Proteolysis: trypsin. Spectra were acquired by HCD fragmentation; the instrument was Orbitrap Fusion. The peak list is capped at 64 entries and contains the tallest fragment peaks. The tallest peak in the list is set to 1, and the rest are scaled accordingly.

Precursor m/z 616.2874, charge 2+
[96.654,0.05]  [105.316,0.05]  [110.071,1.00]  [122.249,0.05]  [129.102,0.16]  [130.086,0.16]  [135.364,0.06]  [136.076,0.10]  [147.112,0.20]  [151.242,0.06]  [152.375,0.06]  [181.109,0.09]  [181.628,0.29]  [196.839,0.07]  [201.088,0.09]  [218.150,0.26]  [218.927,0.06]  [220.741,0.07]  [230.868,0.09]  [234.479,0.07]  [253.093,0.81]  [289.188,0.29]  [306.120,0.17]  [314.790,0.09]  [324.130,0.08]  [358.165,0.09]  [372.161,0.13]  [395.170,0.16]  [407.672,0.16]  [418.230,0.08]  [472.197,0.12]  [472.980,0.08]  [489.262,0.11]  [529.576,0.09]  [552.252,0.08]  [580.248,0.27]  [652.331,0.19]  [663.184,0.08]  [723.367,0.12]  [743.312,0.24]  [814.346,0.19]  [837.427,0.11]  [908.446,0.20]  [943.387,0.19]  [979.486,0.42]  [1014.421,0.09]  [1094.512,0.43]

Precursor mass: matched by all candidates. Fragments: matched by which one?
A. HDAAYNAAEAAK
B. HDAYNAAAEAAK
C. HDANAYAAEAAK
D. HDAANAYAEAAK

D, i.e. HDAANAYAEAAK.

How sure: confident
Peak annotations: 110.071 is immonium H, 253.093 is b2, 1094.512 is y11, 979.486 is y10, 289.188 is y3, 580.248 is b6, 218.150 is y2, 743.312 is b7, 908.446 is y9, 147.112 is y1, 814.346 is b8, 943.387 is b9, 652.331 is y6, 306.120 is b3-H2O, 129.102 is y1-H2O, 395.170 is b4, 407.672 is b8^2, 130.086 is y1-NH3, 372.161 is b7^2, 723.367 is y7, 472.197 is b9^2, 489.262 is y5, 136.076 is immonium Y, 1014.421 is b10, 201.088 is AE internal, 552.252 is a6, 324.130 is b3, 418.230 is y4